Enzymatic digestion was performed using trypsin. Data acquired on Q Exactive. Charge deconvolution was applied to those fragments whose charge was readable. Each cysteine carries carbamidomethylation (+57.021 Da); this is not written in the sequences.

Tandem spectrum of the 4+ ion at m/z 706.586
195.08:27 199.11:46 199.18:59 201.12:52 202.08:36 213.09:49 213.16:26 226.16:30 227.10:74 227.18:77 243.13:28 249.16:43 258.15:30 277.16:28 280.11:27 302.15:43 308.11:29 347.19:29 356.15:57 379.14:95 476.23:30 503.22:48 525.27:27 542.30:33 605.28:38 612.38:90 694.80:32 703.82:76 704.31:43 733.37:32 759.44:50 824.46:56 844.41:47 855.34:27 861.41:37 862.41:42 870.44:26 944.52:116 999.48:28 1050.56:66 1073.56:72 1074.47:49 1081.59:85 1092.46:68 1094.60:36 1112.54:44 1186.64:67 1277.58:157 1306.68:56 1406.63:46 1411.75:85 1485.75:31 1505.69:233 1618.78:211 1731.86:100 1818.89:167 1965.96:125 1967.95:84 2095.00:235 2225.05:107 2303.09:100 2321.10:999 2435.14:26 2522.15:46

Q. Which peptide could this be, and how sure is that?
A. MGISNPEEFSLLVEGKDDEKEEAEK
Chance of being right: 99%

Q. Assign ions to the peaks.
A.
ion	m/z
int PE-CO	199.11
int LL-CO	199.18
int IS	201.12
int SN	202.08
int LV	213.16
int PE	227.10
int LL	227.18
y_2-H2O	258.15
b_3	302.15
y_3	347.19
int PEE	356.15
y_4	476.23
b_5	503.22
y_5	605.28
y_12(2+)	703.82
y_6	733.37
y_7-H2O	844.41
y_7	862.41
b_10	1092.46
y_11	1277.58
y_12	1406.63
y_13	1505.69
y_14	1618.78
b_16	1731.86
y_16	1818.89
y_17	1965.96
y_18	2095.00
y_20-H2O	2303.09
y_20	2321.10
y_21	2435.14
y_22	2522.15

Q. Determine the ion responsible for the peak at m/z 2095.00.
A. The m/z 2095.00 peak is y_18, meaning the last 18 residues (EFSLLVEGKDDEKEEAEK), charge 1+.

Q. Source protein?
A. Talin (NEMVEDRAFT_v1g159935, A7RL15), residues 120 to 144.

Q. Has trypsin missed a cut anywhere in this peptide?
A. The enzyme failed to cut after K16 and K20, giving a count of 2.